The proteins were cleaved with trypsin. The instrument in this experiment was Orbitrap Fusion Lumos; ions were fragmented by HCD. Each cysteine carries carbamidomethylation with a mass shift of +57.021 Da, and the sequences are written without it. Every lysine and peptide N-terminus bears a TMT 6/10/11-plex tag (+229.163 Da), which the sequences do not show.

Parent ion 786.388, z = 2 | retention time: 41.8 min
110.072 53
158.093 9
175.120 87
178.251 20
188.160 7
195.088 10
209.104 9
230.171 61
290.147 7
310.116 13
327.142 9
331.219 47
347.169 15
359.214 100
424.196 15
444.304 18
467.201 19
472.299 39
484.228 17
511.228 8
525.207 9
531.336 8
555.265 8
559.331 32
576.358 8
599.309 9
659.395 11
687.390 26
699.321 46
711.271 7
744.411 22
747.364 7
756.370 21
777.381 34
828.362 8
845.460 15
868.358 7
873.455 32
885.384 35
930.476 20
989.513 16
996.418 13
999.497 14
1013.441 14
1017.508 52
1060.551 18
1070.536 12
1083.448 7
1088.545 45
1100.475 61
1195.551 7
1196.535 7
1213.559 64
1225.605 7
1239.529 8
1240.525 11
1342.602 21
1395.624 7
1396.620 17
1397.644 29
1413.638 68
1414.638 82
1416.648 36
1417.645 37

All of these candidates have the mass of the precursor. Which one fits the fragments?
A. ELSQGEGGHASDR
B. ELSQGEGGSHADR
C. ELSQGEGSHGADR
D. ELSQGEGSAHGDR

Result: D, ELSQGEGSAHGDR.

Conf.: 99%
Ions assigned:
110.072,Imm-H
158.093,y1-NH3
175.120,y1
195.088,int. HG
209.104,int. AH
230.171,intact tag
290.147,y2
310.116,int. HGD
331.219,a1
347.169,y3
359.214,b1
444.304,a2
467.201,y4-NH3
472.299,b2
484.228,y4
531.336,a3
555.265,y5
559.331,b3
659.395,a4
687.390,b4
699.321,y7
744.411,b5
777.381,p-H2O²⁺
828.362,y8
845.460,a6
868.358,y9-NH3
873.455,b6
885.384,y9
930.476,b7
989.513,a8
996.418,y10-NH3
999.497,b8-H2O
1013.441,y10
1017.508,b8
1060.551,a9
1070.536,b9-H2O
1083.448,y11-NH3
1088.545,b9
1100.475,y11
1195.551,y12-H2O
1196.535,y12-NH3
1213.559,y12
1225.605,b10
1397.644,b12